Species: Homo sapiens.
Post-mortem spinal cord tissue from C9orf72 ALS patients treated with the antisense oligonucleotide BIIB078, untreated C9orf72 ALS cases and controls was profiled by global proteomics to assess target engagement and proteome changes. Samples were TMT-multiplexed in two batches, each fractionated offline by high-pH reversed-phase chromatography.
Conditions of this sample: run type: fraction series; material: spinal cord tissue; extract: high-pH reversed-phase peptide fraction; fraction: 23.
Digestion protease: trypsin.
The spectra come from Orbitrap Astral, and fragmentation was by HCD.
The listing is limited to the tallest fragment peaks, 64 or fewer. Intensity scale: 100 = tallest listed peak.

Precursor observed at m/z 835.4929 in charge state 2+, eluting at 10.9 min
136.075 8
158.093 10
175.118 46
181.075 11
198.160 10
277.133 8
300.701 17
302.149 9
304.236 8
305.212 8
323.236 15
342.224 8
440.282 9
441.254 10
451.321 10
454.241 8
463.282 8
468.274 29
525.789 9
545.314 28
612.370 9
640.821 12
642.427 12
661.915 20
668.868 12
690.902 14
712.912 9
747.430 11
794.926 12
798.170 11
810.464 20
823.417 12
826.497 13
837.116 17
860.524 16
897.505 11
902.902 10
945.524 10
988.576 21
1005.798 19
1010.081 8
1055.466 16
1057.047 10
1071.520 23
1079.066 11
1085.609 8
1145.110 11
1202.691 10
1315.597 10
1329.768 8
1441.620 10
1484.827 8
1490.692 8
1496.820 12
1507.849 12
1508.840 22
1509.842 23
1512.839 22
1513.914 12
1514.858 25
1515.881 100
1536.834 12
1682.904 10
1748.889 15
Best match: [TMTpro]-YTIQLTTLSGLR
Est. probability: 90%
PTMs: a TMTpro tag on the N-terminus; Monoisotopic mass: 1668.9735 Da; Mass error: -1.4 ppm; Share of listed intensity explained: 21%; Residues whose order the peaks leave open: T2-I3, T6-L11
Matched peaks:
175.12: y1
747.43: y7
860.52: y8
988.58: y9
1202.69: y11
468.27: b1
810.46: b4
158.09: y1-17
440.28: a1
826.50: parent-18^2
136.08: imm. Y
305.21: cleaved tag